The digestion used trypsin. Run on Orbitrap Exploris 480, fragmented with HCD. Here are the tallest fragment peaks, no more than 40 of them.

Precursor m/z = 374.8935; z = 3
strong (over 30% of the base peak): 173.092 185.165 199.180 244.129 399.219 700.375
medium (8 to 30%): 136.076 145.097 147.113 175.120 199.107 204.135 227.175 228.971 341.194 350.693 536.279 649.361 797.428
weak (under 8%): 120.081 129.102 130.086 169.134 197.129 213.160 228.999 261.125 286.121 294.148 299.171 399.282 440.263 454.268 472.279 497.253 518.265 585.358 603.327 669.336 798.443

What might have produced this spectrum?
ILVPPYVHGK, almost certain, 99%

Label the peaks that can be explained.
- y(7)++, 399.22
- y(6), 700.38
- a(2), 199.18
- b(2), 227.18
- y(3), 341.19
- y(6)++, 350.69
- y(7), 797.43
- y(1), 147.11
- y(2), 204.14
- imm(Y), 136.08
- y(5), 603.33
- y(1)-H2O, 129.10
- internal PYVH, 497.25
- y(4), 440.26
- y(1)-NH3, 130.09

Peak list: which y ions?
y1, y2, y3, y4, y5, y6 and y7.

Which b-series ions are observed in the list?
b2.

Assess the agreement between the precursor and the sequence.
Calculation gives m/z 374.8938, hence an error of -0.9 ppm.

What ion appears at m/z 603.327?
The ion y(5) accounts for m/z 603.327: the last 5 residues (YVHGK), charge 1+.